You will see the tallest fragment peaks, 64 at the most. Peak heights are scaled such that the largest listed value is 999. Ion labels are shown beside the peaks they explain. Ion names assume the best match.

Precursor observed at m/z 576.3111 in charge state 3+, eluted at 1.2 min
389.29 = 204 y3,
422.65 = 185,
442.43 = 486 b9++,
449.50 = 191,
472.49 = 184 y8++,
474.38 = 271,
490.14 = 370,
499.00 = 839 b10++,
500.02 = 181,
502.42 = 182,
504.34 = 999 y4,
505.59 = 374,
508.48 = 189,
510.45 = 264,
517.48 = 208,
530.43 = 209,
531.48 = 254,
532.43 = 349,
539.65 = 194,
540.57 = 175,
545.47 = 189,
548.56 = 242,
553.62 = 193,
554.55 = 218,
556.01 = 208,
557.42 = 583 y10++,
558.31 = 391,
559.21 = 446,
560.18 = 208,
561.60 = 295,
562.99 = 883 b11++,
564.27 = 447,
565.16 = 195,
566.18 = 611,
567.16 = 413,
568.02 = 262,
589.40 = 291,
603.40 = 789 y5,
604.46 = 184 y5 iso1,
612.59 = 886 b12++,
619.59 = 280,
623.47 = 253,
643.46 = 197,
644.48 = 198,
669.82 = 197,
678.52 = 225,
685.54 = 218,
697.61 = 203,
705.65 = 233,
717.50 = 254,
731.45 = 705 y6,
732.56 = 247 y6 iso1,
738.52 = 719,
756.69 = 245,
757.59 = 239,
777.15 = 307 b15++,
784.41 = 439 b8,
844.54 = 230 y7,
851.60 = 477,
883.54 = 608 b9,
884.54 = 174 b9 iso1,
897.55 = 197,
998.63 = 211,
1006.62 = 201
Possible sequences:
#1 KGDEIAAVVLQVDAE[Methyl]R | 85%
#2 none of these | 15%
Elemental formula: C74H127N21O26 | Monoisotopic mass: 1725.9261 Da | Intensity explained: 41% | Measured neutral mass: 1725.911 Da

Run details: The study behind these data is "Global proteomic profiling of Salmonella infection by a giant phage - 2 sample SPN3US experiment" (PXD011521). Enzyme used for proteolysis: trypsin. The mass spectrometer was LTQ Orbitrap Velos. Fragment tolerance: 0.5 m/z.